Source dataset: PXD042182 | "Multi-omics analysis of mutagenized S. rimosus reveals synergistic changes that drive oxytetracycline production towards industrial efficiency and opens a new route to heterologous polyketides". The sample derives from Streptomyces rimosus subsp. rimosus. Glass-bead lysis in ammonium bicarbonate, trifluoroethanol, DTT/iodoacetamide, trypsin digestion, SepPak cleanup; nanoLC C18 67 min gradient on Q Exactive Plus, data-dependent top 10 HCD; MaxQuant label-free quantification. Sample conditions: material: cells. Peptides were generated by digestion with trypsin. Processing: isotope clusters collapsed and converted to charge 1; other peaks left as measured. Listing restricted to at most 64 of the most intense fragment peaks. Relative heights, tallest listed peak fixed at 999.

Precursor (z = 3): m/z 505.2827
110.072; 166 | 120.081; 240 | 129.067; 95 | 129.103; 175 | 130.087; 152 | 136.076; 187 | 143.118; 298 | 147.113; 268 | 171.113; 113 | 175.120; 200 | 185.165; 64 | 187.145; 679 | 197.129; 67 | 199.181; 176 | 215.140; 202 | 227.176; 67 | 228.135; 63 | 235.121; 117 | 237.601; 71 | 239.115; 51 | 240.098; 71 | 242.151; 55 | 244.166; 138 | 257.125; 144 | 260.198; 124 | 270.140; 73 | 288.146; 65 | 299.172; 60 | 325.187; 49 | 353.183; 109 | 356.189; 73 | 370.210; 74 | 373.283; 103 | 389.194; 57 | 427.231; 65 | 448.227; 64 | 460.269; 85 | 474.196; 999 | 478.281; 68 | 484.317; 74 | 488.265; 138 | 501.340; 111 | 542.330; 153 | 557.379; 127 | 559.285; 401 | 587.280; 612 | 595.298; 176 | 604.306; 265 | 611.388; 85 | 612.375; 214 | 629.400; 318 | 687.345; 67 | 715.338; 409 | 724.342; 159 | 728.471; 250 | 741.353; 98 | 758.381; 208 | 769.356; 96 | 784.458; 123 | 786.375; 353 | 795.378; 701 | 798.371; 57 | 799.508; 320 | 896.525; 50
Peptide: SRDDLQAVQQLLK
Match probability: 99%
Calculated monoisotopic mass: 1512.8260 Da; Precursor error: +0.2 ppm; Matched intensity: 62%; Backbone bonds with an ion: 9 of 12; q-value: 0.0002
Assigned peaks: {"129.103": "y1-18", "130.087": "y1-17", "143.118": "int. AV-28", "147.113": "y1", "171.113": "int. AV", "187.145": "y3^2", "199.181": "int. LL-28", "227.176": "int. LL", "228.135": "int. VQ", "237.601": "b4^2", "242.151": "int. LQ", "257.125": "int. QQ", "260.198": "y2", "299.172": "int. QAV", "370.210": "int. QQL", "373.283": "y3", "427.231": "int. QAVQ", "474.196": "b4", "484.317": "y4-17", "501.340": "y4", "559.285": "a5", "587.280": "b5", "612.375": "y5-17", "629.400": "y5", "687.345": "a6", "715.338": "b6", "728.471": "y6", "758.381": "a7", "769.356": "b7-17", "786.375": "b7", "799.508": "y7"}